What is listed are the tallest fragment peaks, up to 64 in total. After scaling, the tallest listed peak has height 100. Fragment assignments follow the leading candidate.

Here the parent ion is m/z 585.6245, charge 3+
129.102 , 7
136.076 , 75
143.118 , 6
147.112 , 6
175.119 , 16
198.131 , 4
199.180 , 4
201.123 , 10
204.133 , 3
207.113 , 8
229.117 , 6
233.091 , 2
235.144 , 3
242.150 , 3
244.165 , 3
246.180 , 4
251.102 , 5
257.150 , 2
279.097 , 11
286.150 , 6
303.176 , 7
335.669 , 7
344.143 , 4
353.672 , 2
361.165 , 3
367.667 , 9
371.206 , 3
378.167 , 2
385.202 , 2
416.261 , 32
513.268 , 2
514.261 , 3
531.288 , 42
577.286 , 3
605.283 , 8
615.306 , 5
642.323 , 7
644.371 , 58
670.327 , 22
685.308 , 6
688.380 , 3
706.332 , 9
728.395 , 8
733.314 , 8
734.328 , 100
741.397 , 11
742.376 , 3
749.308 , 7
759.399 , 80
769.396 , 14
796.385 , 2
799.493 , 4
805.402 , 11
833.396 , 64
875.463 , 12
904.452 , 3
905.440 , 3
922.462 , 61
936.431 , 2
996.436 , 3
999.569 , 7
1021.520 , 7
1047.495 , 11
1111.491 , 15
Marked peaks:
136.076  immonium Y
175.119  y1
201.123  EV-CO internal
229.117  EV internal
242.150  LQ internal
251.102  YD-CO internal
279.097  YD internal
286.150  y2-NH3
303.176  y2
344.143  DLD internal
361.165  b3
367.667  b6++
378.167  VYD internal
416.261  y3
514.261  y4-NH3
531.288  y4
605.283  b5
644.371  y5
670.327  b6-CH4SO
706.332  a6
734.328  b6
742.376  y6-NH3
759.399  y6
769.396  b7-CH4SO
805.402  a7
833.396  b7
904.452  y7-H2O
905.440  y7-NH3
922.462  y7
1021.520  y8
1047.495  b9-CH4SO
1111.491  b9
Rank 1: M[Oxidation]GRPFEVYDLDLQR
Match probability: 99%
Modified residues: oxidation on M1
Chemical formula: C77H119N21O24S
Calculated monoisotopic mass: 1753.8458 Da
Precursor error: +3.4 ppm
Source protein: Methyltransferase (SMACR_08396, A0A8S8ZE39)
Measured neutral mass: 1753.852 Da

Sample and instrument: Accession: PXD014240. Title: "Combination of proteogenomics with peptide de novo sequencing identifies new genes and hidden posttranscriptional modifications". The sample under study is from Sordaria macrospora. Sample details: strain: R19027 (wild type); genotype: wild type; genome: PRJNA391581; material: mycelium; time: 7 days; medium: BMM liquid medium; method: trypsin digestion, pH 8. Proteins were proteolysed with trypsin.